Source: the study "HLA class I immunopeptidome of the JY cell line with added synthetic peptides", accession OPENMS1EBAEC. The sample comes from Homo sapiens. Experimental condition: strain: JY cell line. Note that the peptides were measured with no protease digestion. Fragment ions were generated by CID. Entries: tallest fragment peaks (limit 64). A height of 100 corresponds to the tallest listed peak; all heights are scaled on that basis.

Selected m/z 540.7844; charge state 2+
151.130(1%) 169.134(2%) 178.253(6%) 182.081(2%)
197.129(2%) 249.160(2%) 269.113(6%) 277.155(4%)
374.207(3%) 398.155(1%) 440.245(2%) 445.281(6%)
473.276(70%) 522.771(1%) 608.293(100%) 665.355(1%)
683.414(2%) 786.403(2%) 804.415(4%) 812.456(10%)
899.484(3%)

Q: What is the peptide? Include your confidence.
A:
* LYPVPLESY	0.99

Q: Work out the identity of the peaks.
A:
int. PV-CO	169.13
y1	182.08
int. PV	197.13
a2	249.16
y2	269.11
b2	277.16
b3	374.21
y3	398.16
a4	445.28
b4	473.28
y5	608.29
b6	683.41
y7-H2O	786.40
y7	804.42
b7	812.46
b8	899.48

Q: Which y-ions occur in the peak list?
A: y1, y2, y3, y5 and y7.

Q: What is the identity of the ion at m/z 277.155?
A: m/z 277.155 is b2: the first 2 residues (LY), charge 1+.

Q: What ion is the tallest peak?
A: Identity of m/z 608.293: y5 - the last 5 residues (PLESY), charge 1+.